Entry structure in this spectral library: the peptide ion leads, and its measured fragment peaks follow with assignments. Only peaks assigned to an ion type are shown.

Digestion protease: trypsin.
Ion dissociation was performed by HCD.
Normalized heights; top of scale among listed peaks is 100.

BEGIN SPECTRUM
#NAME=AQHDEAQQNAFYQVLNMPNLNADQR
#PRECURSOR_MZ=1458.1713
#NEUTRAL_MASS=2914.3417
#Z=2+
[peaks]
• 175.1181; 10 [y1+]
• 253.0923; 6 [int. HD]
• 303.1763; 66 [y2+]
• 337.1610; 27 [b3+]
• 382.1331; 8 [int. HDE]
• 418.2086; 9 [y3+]
• 452.1896; 22 [b4+]
• 489.2444; 13 [y4+]
• 581.2319; 27 [b5+]
• 603.2834; 15 [y5+]
• 652.2698; 29 [b6+]
• 716.3734; 13 [y6+]
• 780.3225; 24 [b7+]
• 908.3811; 20 [b8+]
• 910.4463; 11 [y8-NH3+]
• 927.4601; 100 [y8+]
• 1022.4236; 17 [b9+]
• 1058.4967; 30 [y9+]
• 1093.4540; 33 [b10+]
• 1172.5356; 50 [y10+]
• 1240.5328; 26 [b11+]
• 1285.6307; 48 [y11+]
• 1350.1058; 9 [y23-NH3++]
• 1358.6365; 20 [y23++]
• 1384.7013; 21 [y12+]
• 1403.5902; 16 [b12+]
• 1449.6860; 34 [prec-NH3++]
• 1512.7449; 22 [y13+]
• 1531.6765; 28 [b13+]
• 1630.7238; 27 [b14+]
• 1675.8224; 35 [y14+]
• 1743.7916; 20 [b15+]
• 1822.8615; 24 [y15+]
• 1857.8632; 29 [b16+]
• 1893.9382; 23 [y16+]
• 1988.8757; 47 [b17+]
END SPECTRUM
Confidence: very strong